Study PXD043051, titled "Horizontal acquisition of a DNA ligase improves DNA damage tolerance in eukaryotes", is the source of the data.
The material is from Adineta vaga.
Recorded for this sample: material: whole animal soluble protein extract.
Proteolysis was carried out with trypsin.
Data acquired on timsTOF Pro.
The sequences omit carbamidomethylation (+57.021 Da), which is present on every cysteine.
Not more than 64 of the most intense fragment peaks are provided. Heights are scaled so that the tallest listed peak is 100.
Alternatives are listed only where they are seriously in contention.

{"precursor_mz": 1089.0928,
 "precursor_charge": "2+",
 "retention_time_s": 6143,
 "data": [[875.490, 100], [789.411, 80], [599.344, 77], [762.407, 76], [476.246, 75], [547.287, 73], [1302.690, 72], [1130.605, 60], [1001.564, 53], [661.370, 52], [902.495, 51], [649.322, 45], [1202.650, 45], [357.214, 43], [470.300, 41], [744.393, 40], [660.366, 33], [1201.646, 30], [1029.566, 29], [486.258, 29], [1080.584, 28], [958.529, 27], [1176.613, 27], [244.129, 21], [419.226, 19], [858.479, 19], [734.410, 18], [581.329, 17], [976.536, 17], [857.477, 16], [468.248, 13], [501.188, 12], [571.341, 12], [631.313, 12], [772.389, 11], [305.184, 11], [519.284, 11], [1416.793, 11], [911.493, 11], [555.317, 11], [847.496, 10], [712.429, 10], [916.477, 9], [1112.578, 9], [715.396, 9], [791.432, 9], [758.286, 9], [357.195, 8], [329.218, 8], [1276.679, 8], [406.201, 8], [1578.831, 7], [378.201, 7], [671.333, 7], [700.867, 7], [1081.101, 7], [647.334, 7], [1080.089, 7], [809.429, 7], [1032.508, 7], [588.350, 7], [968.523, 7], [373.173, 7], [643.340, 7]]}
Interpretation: TAAILEYLTAEVLELAGNASK
Posterior probability: 99%
Elemental formula: C97H161N23O33
Precursor mass error: +3.8 ppm
Matched intensity: 78%
Bond coverage: 16 of 20
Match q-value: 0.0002
Precursor neutral mass: 2176.171 Da
Termini: one end was not made by the enzyme
Residues the ladder does not order: T1-A3, A19-K21
Peak identities: 244.129 (b3); 305.184 (y3); 329.218 (a4); 357.214 (b4); 378.201 (internal YLT); 406.201 (internal LEY); 419.226 (y4); 470.300 (b5); 476.246 (y5); 519.284 (internal ILEY); 547.287 (y6); 581.329 (b6-H2O); 599.344 (b6); 643.340 (y7-NH3); 660.366 (y7); 734.410 (a7); 744.393 (b7-H2O); 762.407 (b7); 772.389 (y8-NH3); 789.411 (y8); 847.496 (a8); 857.477 (b8-H2O); 875.490 (b8); 902.495 (y9); 958.529 (b9-H2O); 976.536 (b9); 1001.564 (y10); 1029.566 (b10-H2O); 1080.089 (p-H2O(2+)); 1080.584 (p-NH3(2+)); 1130.605 (y11); 1176.613 (b11); 1201.646 (y12); 1202.650 (y12 13C); 1302.690 (y13); 1578.831 (y15)